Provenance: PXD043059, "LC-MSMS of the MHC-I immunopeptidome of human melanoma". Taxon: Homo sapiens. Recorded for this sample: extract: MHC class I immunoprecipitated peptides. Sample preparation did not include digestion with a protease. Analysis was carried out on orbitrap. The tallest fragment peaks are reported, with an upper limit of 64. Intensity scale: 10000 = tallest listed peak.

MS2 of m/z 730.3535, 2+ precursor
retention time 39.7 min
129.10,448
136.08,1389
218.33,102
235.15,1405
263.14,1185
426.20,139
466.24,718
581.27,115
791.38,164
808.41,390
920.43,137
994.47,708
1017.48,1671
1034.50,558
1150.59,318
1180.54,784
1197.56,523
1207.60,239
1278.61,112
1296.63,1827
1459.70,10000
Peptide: YVYPEARDRQY
Estimated probability: 99%
Elemental formula: C66H94N18O20; Calculated mass: 1458.6892 Da; Cleavages seen: 6 of 10; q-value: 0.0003; From protein: Calcium uniporter protein, mitochondrial (MCU, Q8NE86); Observed mass: 1458.692 Da; Residues whose order the peaks leave open: P4-E5, A6-R7, R9-Y11
Marked peaks:
mz,ion
466.24,y_3
581.27,y_4
808.41,y_6
1034.50,y_8
1197.56,y_9
1296.63,y_10
263.14,b_2
426.20,b_3
994.47,b_8
791.38,y_6-NH3
920.43,y_7-NH3
1017.48,y_8-NH3
1180.54,y_9-NH3
235.15,a_2
1459.70,p
136.08,imm Y